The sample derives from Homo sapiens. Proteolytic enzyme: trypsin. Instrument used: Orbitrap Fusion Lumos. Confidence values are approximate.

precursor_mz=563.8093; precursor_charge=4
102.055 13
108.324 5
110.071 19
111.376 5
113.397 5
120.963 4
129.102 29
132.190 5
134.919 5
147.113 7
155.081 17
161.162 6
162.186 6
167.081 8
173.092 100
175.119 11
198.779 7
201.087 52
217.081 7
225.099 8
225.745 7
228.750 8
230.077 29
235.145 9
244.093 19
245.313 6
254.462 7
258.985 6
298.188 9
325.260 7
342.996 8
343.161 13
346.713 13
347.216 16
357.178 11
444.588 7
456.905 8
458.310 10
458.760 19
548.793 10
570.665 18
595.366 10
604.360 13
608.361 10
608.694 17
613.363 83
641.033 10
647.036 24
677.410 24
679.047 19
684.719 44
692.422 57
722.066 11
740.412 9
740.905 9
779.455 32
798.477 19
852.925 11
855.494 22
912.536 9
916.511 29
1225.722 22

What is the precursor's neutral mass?
M = (m/z − 1.00728) × 4 = 2251.208 Da.

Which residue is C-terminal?
Arginine [R].

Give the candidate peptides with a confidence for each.
* AENDLNELKPLVHSPHAIVR, 99%

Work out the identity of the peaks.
{"a2": 173.092, "y11^2": 613.363, "y6": 692.422, "b2": 201.087, "y18^3": 684.719, "y7": 779.455, "y8": 916.511, "ND internal": 230.077, "y12^2": 677.410, "y15^2": 855.494, "y11": 1225.722, "imm H": 110.071, "y14^2": 798.477, "y8^2": 458.760, "EN internal": 244.093, "y15^3": 570.665, "y16^3 iso1": 608.694, "y6^2": 346.713, "imm E": 102.055, "y11-H2O^2": 604.360, "NDL internal": 343.161, "LNE internal": 357.178, "y1": 175.119, "y5": 595.366, "y4": 458.310, "y16^3": 608.361, "y5^2": 298.188, "HS internal": 225.099}

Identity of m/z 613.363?
The identity of the m/z 613.363 peak is y11^2: the last 11 residues (PLVHSPHAIVR), charge 2+.

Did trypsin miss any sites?
Missed cleavages: none.

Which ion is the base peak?
m/z 173.092: a2, the first 2 residues (AE), charge 1+, minus CO.